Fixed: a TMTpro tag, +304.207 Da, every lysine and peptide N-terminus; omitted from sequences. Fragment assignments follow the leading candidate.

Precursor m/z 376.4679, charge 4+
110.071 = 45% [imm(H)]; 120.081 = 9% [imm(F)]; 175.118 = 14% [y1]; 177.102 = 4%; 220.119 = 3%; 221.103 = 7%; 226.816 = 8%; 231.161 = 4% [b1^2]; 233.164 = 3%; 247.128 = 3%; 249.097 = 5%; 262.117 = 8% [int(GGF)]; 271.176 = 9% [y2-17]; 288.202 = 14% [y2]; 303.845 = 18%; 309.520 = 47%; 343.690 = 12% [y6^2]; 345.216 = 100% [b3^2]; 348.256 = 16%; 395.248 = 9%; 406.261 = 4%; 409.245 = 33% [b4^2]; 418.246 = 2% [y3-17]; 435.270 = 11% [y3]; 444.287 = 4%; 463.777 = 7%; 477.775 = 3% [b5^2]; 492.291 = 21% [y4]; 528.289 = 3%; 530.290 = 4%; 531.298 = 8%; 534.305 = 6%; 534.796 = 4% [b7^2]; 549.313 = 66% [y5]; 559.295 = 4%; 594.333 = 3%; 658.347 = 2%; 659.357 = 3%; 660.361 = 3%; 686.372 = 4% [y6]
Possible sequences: {"RLDQHGGFIR": "99%"}
Elemental formula: C60[13C]7H108N20[15N]2O17
Precursor mass error: -0.9 ppm
Explained intensity: 68%
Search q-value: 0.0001
Neutral mass: 1501.842 Da
Order taken from the database: L2-D3

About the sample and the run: The protease here was trypsin. Analysis was carried out on Orbitrap Fusion Lumos.